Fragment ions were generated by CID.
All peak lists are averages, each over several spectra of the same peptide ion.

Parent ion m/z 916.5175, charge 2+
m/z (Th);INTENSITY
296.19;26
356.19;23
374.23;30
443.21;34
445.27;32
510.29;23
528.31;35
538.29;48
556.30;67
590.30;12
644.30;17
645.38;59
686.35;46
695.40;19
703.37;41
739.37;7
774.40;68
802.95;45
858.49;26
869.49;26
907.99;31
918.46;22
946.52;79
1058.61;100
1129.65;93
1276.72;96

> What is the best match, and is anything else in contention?
INQSLFALSNVISALNK
Est. probability: 99%

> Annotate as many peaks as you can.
{"b3": 356.19, "y3": 374.23, "b4": 443.21, "y4": 445.27, "a5": 528.31, "b5-H2O": 538.29, "b5": 556.30, "y6": 645.38, "b6-NH3": 686.35, "y13^2+": 695.40, "b6": 703.37, "b7": 774.40, "y15^2+": 802.95, "y8": 858.49, "b8-H2O": 869.49, "parent-NH3^2+": 907.99, "y10": 1058.61, "y11": 1129.65, "y12": 1276.72}

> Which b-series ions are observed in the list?
b3, b4, b5, b6 and b7.